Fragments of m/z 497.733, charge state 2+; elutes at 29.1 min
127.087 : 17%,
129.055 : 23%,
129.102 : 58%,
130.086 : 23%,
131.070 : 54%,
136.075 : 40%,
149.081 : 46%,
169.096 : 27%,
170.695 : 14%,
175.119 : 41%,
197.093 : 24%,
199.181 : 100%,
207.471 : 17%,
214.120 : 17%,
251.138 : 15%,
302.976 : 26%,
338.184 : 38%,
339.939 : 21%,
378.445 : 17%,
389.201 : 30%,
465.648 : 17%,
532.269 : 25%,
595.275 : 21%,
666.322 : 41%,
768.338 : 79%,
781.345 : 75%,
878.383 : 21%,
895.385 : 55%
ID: VNDAQEYR
Conf.: 99%
Alternative assignments: none in contention
Chemical formula: C41H63N13O16; Theoretical neutral mass: 993.4516 Da; Share of listed intensity explained: 36%; Bonds covered: 6 of 7; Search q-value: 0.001; From protein: Fetuin-B (FETUB, Q9UGM5); Location: 67-74; Order not fixed by the main ion series: Q5-E6
Fragment ions:
y1	175.119
y2	338.184
y4	595.275
y5	666.322
y6	781.345
y7	895.385
b2	214.120
b2-NH3	197.093
immonium Y	136.075

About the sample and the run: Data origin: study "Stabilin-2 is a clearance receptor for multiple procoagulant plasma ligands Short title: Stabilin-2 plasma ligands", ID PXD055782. In terms of species, the sample is from Homo sapiens. Recorded for this sample: material: cultured cells incubated with human plasma; treatment: human plasma and biotin (TurboID proximity labeling); extract: streptavidin pull-down of biotinylated proteins. enzyme=trypsin. Spectra were acquired by HCD fragmentation; the instrument was Q Exactive.